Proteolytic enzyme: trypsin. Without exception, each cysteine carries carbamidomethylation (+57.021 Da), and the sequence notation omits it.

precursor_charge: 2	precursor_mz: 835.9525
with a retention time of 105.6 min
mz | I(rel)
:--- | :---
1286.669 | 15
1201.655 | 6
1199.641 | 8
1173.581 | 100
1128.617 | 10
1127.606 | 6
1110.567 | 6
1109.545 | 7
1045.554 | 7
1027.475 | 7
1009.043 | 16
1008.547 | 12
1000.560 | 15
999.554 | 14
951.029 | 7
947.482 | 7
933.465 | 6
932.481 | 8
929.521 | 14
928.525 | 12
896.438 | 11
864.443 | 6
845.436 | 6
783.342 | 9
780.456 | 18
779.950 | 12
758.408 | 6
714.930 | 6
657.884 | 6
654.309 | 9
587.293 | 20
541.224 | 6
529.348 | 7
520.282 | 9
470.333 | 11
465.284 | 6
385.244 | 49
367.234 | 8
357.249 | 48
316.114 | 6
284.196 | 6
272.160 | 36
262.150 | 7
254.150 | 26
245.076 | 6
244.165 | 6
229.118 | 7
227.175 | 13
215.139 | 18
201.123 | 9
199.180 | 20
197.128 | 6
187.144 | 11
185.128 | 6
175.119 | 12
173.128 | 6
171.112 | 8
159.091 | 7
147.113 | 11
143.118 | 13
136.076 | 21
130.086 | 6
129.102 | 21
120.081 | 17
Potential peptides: {"LTGIIPEDQAIELMK": "90%", "LTGIIPEEQAIDLMK": "5%"}
Another sequence also explains some of the peaks.
Molecular formula: C74H127N17O24S
Mass error: -3.4 ppm
Explained intensity: 50%
Bond coverage: 7 of 14
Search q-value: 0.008
Order not shown by the fragments: L1-T2, P6-E7, D8-I11, E12-M14
Matched peaks, taking the likeliest candidate: 147.11 is y1, 520.28 is y4, 947.48 is y8, 1173.58 is y10, 587.29 is y10^2, 1286.67 is y11, 215.14 is b2, 272.16 is b3, 385.24 is b4, 129.10 is y1-18, 130.09 is y1-17, 197.13 is b2-18, 254.15 is b3-18, 367.23 is b4-18, 187.14 is a2, 244.17 is a3, 357.25 is a4, 284.20 is internal GII, 541.22 is internal PEDQA, 654.31 is internal PEDQAI